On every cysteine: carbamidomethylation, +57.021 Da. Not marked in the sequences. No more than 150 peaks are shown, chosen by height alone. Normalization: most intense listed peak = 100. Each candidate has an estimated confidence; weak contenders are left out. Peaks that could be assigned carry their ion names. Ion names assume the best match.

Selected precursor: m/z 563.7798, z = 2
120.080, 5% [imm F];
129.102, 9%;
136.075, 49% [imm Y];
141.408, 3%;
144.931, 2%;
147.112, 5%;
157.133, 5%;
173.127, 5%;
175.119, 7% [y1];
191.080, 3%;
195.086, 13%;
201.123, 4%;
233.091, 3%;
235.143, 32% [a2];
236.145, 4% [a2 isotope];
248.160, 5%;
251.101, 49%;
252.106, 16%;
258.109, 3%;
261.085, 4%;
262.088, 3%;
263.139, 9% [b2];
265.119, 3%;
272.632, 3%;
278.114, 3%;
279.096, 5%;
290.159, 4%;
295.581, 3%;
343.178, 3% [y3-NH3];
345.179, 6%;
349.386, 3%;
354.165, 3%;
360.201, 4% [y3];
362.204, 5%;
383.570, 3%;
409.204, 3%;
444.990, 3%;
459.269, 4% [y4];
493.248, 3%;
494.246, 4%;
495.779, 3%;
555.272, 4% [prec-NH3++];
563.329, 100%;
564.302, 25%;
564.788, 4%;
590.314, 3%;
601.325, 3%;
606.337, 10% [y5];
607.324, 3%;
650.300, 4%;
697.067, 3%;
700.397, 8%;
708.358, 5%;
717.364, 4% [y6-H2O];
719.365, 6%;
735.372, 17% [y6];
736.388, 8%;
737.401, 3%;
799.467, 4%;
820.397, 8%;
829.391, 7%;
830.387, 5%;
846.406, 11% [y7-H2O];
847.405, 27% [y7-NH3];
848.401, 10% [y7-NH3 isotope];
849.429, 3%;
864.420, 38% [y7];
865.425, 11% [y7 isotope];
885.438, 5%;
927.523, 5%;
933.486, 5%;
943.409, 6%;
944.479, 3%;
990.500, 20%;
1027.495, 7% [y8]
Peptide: VYEEFVNAR
Confidence: firm, 99%
Other possibilities: none close
Mods: none
Chemical formula: C51H75N13O16
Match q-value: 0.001
From protein: Protein espinas (lim-9, A0A0K3AQM0)
Precursor neutral mass: 1125.545 Da

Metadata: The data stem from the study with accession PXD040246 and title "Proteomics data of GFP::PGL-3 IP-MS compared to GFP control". In terms of species, the sample is from Caenorhabditis elegans. Sample conditions: material: embryos; treatment: heat stress (26 °C); extract: GFP-Trap immunoprecipitation. Proteins were digested with trypsin. The instrument was Orbitrap Exploris 480, and the fragmentation method was HCD.